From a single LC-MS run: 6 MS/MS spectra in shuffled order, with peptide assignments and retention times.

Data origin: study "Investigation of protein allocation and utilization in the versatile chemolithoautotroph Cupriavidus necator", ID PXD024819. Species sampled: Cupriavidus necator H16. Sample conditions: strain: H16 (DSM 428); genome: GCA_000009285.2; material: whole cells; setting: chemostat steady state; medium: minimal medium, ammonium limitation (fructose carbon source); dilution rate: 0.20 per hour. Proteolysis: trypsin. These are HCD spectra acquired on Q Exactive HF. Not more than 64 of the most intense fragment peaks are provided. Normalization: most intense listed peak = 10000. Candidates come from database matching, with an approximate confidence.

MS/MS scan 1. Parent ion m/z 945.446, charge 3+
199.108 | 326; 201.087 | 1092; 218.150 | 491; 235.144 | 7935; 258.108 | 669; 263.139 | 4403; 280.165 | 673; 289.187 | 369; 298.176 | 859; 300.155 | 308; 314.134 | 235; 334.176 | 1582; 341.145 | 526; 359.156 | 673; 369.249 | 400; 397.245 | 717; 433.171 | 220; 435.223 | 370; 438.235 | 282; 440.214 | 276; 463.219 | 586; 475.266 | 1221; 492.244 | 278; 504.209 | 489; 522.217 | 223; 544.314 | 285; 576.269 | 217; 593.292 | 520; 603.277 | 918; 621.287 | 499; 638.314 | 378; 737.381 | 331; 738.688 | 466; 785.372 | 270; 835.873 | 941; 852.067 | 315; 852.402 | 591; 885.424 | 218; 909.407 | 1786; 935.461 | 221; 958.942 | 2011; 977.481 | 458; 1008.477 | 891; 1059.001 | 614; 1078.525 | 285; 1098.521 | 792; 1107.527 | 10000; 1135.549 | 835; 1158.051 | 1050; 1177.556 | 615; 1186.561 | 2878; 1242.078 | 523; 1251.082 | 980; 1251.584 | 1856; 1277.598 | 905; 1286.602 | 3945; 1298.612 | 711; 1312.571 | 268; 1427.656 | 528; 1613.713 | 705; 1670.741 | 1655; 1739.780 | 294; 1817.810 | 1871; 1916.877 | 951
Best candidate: YVAEGTPTVVFGGEEYGTGSSRDWAAK
Confidence: confident
Assigned peaks:
199.108 | 326 <int TP>; 201.087 | 1092 <int AE>; 218.150 | 491 <y2>; 235.144 | 7935 <a2>; 258.108 | 669 <int AEG>; 263.139 | 4403 <b2>; 280.165 | 673 <int PTV-H2O>; 289.187 | 369 <y3>; 298.176 | 859 <int PTV>; 300.155 | 308 <int VAE>; 314.134 | 235 <?>; 334.176 | 1582 <b3>; 341.145 | 526 <?>; 359.156 | 673 <int AEGT>; 369.249 | 400 <?>; 397.245 | 717 <int PTVV>; 433.171 | 220 <?>; 435.223 | 370 <a4>; 438.235 | 282 <?>; 440.214 | 276 <?>; 463.219 | 586 <b4>; 475.266 | 1221 <y4>; 492.244 | 278 <?>; 504.209 | 489 <?>; 522.217 | 223 <?>; 544.314 | 285 <int PTVVF>; 576.269 | 217 <?>; 593.292 | 520 <a6>; 603.277 | 918 <b6-H2O>; 621.287 | 499 <b6>; 638.314 | 378 <?>; 737.381 | 331 <?>; 738.688 | 466 <?>; 785.372 | 270 <?>; 835.873 | 941 <y16 2+>; 852.067 | 315 <?>; 852.402 | 591 <?>; 885.424 | 218 <?>; 909.407 | 1786 <y17 2+>; 935.461 | 221 <?>; 958.942 | 2011 <y18 2+>; 977.481 | 458 <y9>; 1008.477 | 891 <y19 2+>; 1059.001 | 614 <y20 2+>; 1078.525 | 285 <y10>; 1098.521 | 792 <y21-H2O 2+>; 1107.527 | 10000 <y21 2+>; 1135.549 | 835 <y11>; 1158.051 | 1050 <y22 2+>; 1177.556 | 615 <y23-H2O 2+>; 1186.561 | 2878 <y23 2+>; 1242.078 | 523 <y24-H2O 2+>; 1251.082 | 980 <y24 2+>; 1251.584 | 1856 <y24 2+ iso1>; 1277.598 | 905 <y25-H2O 2+>; 1286.602 | 3945 <y25 2+>; 1298.612 | 711 <y12>; 1312.571 | 268 <?>; 1427.656 | 528 <y13>; 1613.713 | 705 <y15>; 1670.741 | 1655 <y16>; 1739.780 | 294 <?>; 1817.810 | 1871 <y17>; 1916.877 | 951 <y18>
Recorded at 43.5 min

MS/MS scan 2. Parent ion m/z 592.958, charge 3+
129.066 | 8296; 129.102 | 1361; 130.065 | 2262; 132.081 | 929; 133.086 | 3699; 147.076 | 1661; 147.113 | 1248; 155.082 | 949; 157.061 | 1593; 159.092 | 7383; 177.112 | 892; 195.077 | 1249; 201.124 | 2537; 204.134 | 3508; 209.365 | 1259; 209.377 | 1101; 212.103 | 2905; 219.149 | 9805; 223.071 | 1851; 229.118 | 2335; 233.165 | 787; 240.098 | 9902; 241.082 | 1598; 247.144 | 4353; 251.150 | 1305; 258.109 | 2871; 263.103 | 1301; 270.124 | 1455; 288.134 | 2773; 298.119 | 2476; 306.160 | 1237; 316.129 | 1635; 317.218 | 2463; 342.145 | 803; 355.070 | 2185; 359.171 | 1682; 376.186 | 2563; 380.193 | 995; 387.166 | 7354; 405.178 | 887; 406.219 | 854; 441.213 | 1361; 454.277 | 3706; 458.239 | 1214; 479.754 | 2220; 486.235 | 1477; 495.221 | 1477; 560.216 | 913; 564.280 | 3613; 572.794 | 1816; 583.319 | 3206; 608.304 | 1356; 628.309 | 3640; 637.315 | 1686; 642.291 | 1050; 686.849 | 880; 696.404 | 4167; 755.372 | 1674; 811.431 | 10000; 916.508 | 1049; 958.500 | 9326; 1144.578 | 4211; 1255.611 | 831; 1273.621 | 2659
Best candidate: EQFVEWFDLEHLGK
Confidence: confident
Assigned peaks:
129.066 | 8296 <?>; 129.102 | 1361 <y1-H2O>; 130.065 | 2262 <?>; 132.081 | 929 <?>; 133.086 | 3699 <?>; 147.076 | 1661 <?>; 147.113 | 1248 <y1>; 155.082 | 949 <?>; 157.061 | 1593 <?>; 159.092 | 7383 <W immonium>; 177.112 | 892 <?>; 195.077 | 1249 <?>; 201.124 | 2537 <int VE-CO>; 204.134 | 3508 <y2>; 209.365 | 1259 <?>; 209.377 | 1101 <?>; 212.103 | 2905 <?>; 219.149 | 9805 <int FV-CO>; 223.071 | 1851 <?>; 229.118 | 2335 <int VE>; 233.165 | 787 <?>; 240.098 | 9902 <b2-H2O>; 241.082 | 1598 <b2-NH3>; 247.144 | 4353 <int FV>; 251.150 | 1305 <int HL>; 258.109 | 2871 <b2>; 263.103 | 1301 <int FD>; 270.124 | 1455 <?>; 288.134 | 2773 <int EW-CO>; 298.119 | 2476 <int EW-H2O>; 306.160 | 1237 <?>; 316.129 | 1635 <int EW>; 317.218 | 2463 <y3>; 342.145 | 803 <?>; 355.070 | 2185 <?>; 359.171 | 1682 <?>; 376.186 | 2563 <int FVE>; 380.193 | 995 <int LEH>; 387.166 | 7354 <b3-H2O>; 405.178 | 887 <b3>; 406.219 | 854 <y7 2+>; 441.213 | 1361 <?>; 454.277 | 3706 <y4>; 458.239 | 1214 <?>; 479.754 | 2220 <y8 2+>; 486.235 | 1477 <b4-H2O>; 495.221 | 1477 <int DLEH>; 560.216 | 913 <?>; 564.280 | 3613 <y9-NH3 2+>; 572.794 | 1816 <y9 2+>; 583.319 | 3206 <y5>; 608.304 | 1356 <?>; 628.309 | 3640 <y10-H2O 2+>; 637.315 | 1686 <y10 2+>; 642.291 | 1050 <?>; 686.849 | 880 <y11 2+>; 696.404 | 4167 <y6>; 755.372 | 1674 <?>; 811.431 | 10000 <y7>; 916.508 | 1049 <?>; 958.500 | 9326 <y8>; 1144.578 | 4211 <y9>; 1255.611 | 831 <y10-H2O>; 1273.621 | 2659 <y10>
Recorded at 57.1 min

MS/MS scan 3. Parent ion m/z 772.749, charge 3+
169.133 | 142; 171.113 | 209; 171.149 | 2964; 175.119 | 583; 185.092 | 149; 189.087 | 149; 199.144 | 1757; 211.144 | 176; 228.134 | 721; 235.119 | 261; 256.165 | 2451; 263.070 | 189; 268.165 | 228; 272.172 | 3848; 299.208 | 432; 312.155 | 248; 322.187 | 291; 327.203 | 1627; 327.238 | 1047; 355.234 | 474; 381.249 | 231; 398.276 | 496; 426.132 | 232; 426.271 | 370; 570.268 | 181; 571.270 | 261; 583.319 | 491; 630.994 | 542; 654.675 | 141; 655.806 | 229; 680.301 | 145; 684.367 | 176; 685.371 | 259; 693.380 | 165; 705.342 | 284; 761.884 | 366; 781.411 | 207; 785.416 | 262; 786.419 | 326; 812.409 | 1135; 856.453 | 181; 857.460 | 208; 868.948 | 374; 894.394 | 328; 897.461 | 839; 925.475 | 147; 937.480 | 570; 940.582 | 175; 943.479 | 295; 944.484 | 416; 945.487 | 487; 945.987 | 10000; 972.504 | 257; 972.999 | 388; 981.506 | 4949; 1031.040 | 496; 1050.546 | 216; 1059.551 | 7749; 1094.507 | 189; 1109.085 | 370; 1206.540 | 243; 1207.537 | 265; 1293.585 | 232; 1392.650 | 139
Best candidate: VVGVAPGITLVSGEQSEQSFRR
Confidence: confident
Assigned peaks:
169.133 | 142 <?>; 171.113 | 209 <int VA>; 171.149 | 2964 <a2>; 175.119 | 583 <y1>; 185.092 | 149 <?>; 189.087 | 149 <?>; 199.144 | 1757 <b2>; 211.144 | 176 <?>; 228.134 | 721 <int GVA>; 235.119 | 261 <?>; 256.165 | 2451 <b3>; 263.070 | 189 <?>; 268.165 | 228 <int VAP>; 272.172 | 3848 <?>; 299.208 | 432 <?>; 312.155 | 248 <?>; 322.187 | 291 <?>; 327.203 | 1627 <int VGVA>; 327.238 | 1047 <a4>; 355.234 | 474 <b4>; 381.249 | 231 <?>; 398.276 | 496 <a5>; 426.132 | 232 <?>; 426.271 | 370 <b5>; 570.268 | 181 <?>; 571.270 | 261 <?>; 583.319 | 491 <?>; 630.994 | 542 <?>; 654.675 | 141 <?>; 655.806 | 229 <y11 2+>; 680.301 | 145 <?>; 684.367 | 176 <?>; 685.371 | 259 <?>; 693.380 | 165 <y5>; 705.342 | 284 <y12 2+>; 761.884 | 366 <y13 2+>; 781.411 | 207 <?>; 785.416 | 262 <?>; 786.419 | 326 <?>; 812.409 | 1135 <y14 2+>; 856.453 | 181 <?>; 857.460 | 208 <?>; 868.948 | 374 <y15 2+>; 894.394 | 328 <?>; 897.461 | 839 <y16 2+>; 925.475 | 147 <?>; 937.480 | 570 <y17-NH3 2+>; 940.582 | 175 <?>; 943.479 | 295 <?>; 944.484 | 416 <?>; 945.487 | 487 <?>; 945.987 | 10000 <y17 2+>; 972.504 | 257 <y18-H2O 2+>; 972.999 | 388 <y18-NH3 2+>; 981.506 | 4949 <y18 2+>; 1031.040 | 496 <y19 2+>; 1050.546 | 216 <y20-H2O 2+>; 1059.551 | 7749 <y20 2+>; 1094.507 | 189 <?>; 1109.085 | 370 <y21 2+>; 1206.540 | 243 <y10-NH3>; 1207.537 | 265 <y10-NH3 iso1>; 1293.585 | 232 <y11-NH3>; 1392.650 | 139 <y12-NH3>
Recorded at 42.3 min

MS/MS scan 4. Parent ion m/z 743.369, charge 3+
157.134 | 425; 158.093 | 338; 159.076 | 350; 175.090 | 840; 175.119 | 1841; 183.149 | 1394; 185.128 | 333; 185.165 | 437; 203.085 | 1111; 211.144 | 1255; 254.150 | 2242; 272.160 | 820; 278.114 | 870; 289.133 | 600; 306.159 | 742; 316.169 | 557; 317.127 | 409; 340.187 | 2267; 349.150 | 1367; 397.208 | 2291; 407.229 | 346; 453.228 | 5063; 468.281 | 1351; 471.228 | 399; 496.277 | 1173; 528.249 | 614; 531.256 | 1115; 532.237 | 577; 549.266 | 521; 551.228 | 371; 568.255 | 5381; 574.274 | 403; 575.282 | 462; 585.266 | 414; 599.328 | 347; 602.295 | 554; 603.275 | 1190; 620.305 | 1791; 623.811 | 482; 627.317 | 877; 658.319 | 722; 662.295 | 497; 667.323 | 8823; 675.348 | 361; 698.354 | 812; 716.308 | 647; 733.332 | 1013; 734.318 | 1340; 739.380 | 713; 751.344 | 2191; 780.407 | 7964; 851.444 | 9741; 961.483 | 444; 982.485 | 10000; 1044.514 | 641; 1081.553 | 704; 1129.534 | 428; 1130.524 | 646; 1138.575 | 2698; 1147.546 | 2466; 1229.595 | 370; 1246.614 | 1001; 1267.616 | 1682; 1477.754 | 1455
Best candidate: ASIYNAMPLEGVMALVDFMR
Confidence: confident
Assigned peaks:
157.134 | 425 <int AL-CO>; 158.093 | 338 <y1-NH3>; 159.076 | 350 <b2>; 175.090 | 840 <int AM-CO>; 175.119 | 1841 <y1>; 183.149 | 1394 <int PL-CO>; 185.128 | 333 <int AL>; 185.165 | 437 <?>; 203.085 | 1111 <int AM>; 211.144 | 1255 <int PL>; 254.150 | 2242 <b3-H2O>; 272.160 | 820 <b3>; 278.114 | 870 <int YN>; 289.133 | 600 <y2-NH3>; 306.159 | 742 <y2>; 316.169 | 557 <int MAL>; 317.127 | 409 <int NAM>; 340.187 | 2267 <int PLE>; 349.150 | 1367 <int YNA>; 397.208 | 2291 <int PLEG>; 407.229 | 346 <?>; 453.228 | 5063 <y3>; 468.281 | 1351 <?>; 471.228 | 399 <int MPLE>; 496.277 | 1173 <int PLEGV>; 528.249 | 614 <?>; 531.256 | 1115 <b5-H2O>; 532.237 | 577 <b5-NH3>; 549.266 | 521 <b5>; 551.228 | 371 <y4-NH3>; 568.255 | 5381 <y4>; 574.274 | 403 <?>; 575.282 | 462 <?>; 585.266 | 414 <?>; 599.328 | 347 <?>; 602.295 | 554 <b6-H2O>; 603.275 | 1190 <b6-NH3>; 620.305 | 1791 <b6>; 623.811 | 482 <?>; 627.317 | 877 <int PLEGVM>; 658.319 | 722 <?>; 662.295 | 497 <?>; 667.323 | 8823 <y5>; 675.348 | 361 <?>; 698.354 | 812 <?>; 716.308 | 647 <?>; 733.332 | 1013 <b7-H2O>; 734.318 | 1340 <b7-NH3>; 739.380 | 713 <y13 2+>; 751.344 | 2191 <b7>; 780.407 | 7964 <y6>; 851.444 | 9741 <y7>; 961.483 | 444 <b9>; 982.485 | 10000 <y8>; 1044.514 | 641 <?>; 1081.553 | 704 <y9>; 1129.534 | 428 <b11-H2O>; 1130.524 | 646 <b11-NH3>; 1138.575 | 2698 <y10>; 1147.546 | 2466 <b11>; 1229.595 | 370 <b12-NH3>; 1246.614 | 1001 <b12>; 1267.616 | 1682 <y11>; 1477.754 | 1455 <y13>
Recorded at 82.7 min

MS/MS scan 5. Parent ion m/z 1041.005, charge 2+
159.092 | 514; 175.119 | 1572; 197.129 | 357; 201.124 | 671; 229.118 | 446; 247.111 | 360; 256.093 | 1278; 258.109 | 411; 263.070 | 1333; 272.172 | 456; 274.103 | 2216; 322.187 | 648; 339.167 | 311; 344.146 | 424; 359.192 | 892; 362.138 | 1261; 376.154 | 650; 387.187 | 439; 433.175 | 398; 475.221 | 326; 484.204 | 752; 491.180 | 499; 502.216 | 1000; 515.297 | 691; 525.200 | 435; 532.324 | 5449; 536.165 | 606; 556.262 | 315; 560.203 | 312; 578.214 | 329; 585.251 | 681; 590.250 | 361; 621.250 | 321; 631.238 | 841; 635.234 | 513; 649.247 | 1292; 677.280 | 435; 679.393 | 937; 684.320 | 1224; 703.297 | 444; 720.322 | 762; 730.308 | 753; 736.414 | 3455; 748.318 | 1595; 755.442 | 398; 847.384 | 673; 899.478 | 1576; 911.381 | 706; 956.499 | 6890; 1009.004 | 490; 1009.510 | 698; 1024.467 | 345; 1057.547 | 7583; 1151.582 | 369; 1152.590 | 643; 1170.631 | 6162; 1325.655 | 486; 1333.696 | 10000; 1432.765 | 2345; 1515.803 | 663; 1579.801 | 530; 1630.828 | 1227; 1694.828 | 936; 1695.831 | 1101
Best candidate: ASDIDM(ox)VYLTGYGFPLFR
Confidence: confident
Assigned peaks:
159.092 | 514 <?>; 175.119 | 1572 <y1>; 197.129 | 357 <?>; 201.124 | 671 <int DI-CO>; 229.118 | 446 <int DI>; 247.111 | 360 <int M(ox)V>; 256.093 | 1278 <b3-H2O>; 258.109 | 411 <?>; 263.070 | 1333 <int DM(ox)>; 272.172 | 456 <?>; 274.103 | 2216 <b3>; 322.187 | 648 <y2>; 339.167 | 311 <?>; 344.146 | 424 <int DID>; 359.192 | 892 <a4>; 362.138 | 1261 <int DM(ox)V>; 376.154 | 650 <int IDM(ox)>; 387.187 | 439 <b4>; 433.175 | 398 <?>; 475.221 | 326 <int IDM(ox)V>; 484.204 | 752 <b5-H2O>; 491.180 | 499 <int DIDM(ox)>; 502.216 | 1000 <b5>; 515.297 | 691 <y4-NH3>; 525.200 | 435 <int DM(ox)VY>; 532.324 | 5449 <y4>; 536.165 | 606 <?>; 556.262 | 315 <?>; 560.203 | 312 <?>; 578.214 | 329 <?>; 585.251 | 681 <b6-CH4SO>; 590.250 | 361 <?>; 621.250 | 321 <?>; 631.238 | 841 <b6-H2O>; 635.234 | 513 <?>; 649.247 | 1292 <b6>; 677.280 | 435 <?>; 679.393 | 937 <y5>; 684.320 | 1224 <b7-CH4SO>; 703.297 | 444 <?>; 720.322 | 762 <a7>; 730.308 | 753 <b7-H2O>; 736.414 | 3455 <y6>; 748.318 | 1595 <b7>; 755.442 | 398 <?>; 847.384 | 673 <b8-CH4SO>; 899.478 | 1576 <y7>; 911.381 | 706 <b8>; 956.499 | 6890 <y8>; 1009.004 | 490 <p-CH4SO 2+>; 1009.510 | 698 <p-CH4SO 2+ iso1>; 1024.467 | 345 <b9>; 1057.547 | 7583 <y9>; 1151.582 | 369 <?>; 1152.590 | 643 <?>; 1170.631 | 6162 <y10>; 1325.655 | 486 <?>; 1333.696 | 10000 <y11>; 1432.765 | 2345 <y12>; 1515.803 | 663 <y13-CH4SO>; 1579.801 | 530 <y13>; 1630.828 | 1227 <y14-CH4SO>; 1694.828 | 936 <y14>; 1695.831 | 1101 <b16-CH4SO>
Recorded at 66.3 min

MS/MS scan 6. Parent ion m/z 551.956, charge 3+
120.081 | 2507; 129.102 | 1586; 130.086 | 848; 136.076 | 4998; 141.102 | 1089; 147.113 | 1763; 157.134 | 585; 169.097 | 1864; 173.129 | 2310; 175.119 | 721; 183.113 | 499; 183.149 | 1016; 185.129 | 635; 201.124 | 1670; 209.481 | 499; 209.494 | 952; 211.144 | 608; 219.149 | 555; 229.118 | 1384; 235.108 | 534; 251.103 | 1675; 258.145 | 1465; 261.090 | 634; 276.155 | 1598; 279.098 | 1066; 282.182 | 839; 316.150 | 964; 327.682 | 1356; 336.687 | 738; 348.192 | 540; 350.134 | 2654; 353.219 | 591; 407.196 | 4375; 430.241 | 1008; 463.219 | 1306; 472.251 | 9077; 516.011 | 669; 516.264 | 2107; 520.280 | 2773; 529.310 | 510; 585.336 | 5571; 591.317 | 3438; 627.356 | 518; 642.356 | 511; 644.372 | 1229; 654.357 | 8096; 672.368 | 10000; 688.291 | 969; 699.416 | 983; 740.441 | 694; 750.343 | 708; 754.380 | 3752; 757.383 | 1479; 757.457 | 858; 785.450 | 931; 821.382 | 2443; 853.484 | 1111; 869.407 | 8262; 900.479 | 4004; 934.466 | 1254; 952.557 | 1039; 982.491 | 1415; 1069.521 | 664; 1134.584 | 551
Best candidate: RVTDISIDYAIMEK
Confidence: confident
Assigned peaks:
120.081 | 2507 <b2-NH3 2+>; 129.102 | 1586 <y1-H2O>; 130.086 | 848 <y1-NH3>; 136.076 | 4998 <Y immonium>; 141.102 | 1089 <?>; 147.113 | 1763 <y1>; 157.134 | 585 <int AI-CO>; 169.097 | 1864 <?>; 173.129 | 2310 <int VT-CO>; 175.119 | 721 <?>; 183.113 | 499 <int VT-H2O>; 183.149 | 1016 <?>; 185.129 | 635 <int AI>; 201.124 | 1670 <int VT>; 209.481 | 499 <?>; 209.494 | 952 <?>; 211.144 | 608 <?>; 219.149 | 555 <?>; 229.118 | 1384 <int DI>; 235.108 | 534 <int YA>; 251.103 | 1675 <int DY-CO>; 258.145 | 1465 <y2-H2O>; 261.090 | 634 <int ME>; 276.155 | 1598 <y2>; 279.098 | 1066 <int DY>; 282.182 | 839 <?>; 316.150 | 964 <int VTD>; 327.682 | 1356 <b6-H2O 2+>; 336.687 | 738 <b6 2+>; 348.192 | 540 <int YAI>; 350.134 | 2654 <int DYA>; 353.219 | 591 <?>; 407.196 | 4375 <y3>; 430.241 | 1008 <?>; 463.219 | 1306 <int IDYA>; 472.251 | 9077 <b4>; 516.011 | 669 <?>; 516.264 | 2107 <?>; 520.280 | 2773 <y4>; 529.310 | 510 <?>; 585.336 | 5571 <b5>; 591.317 | 3438 <y5>; 627.356 | 518 <?>; 642.356 | 511 <?>; 644.372 | 1229 <a6>; 654.357 | 8096 <b6-H2O>; 672.368 | 10000 <b6>; 688.291 | 969 <?>; 699.416 | 983 <?>; 740.441 | 694 <?>; 750.343 | 708 <?>; 754.380 | 3752 <y6>; 757.383 | 1479 <?>; 757.457 | 858 <a7>; 785.450 | 931 <b7>; 821.382 | 2443 <?>; 853.484 | 1111 <?>; 869.407 | 8262 <y7>; 900.479 | 4004 <b8>; 934.466 | 1254 <?>; 952.557 | 1039 <?>; 982.491 | 1415 <y8>; 1069.521 | 664 <y9>; 1134.584 | 551 <b10>
Recorded at 42.9 min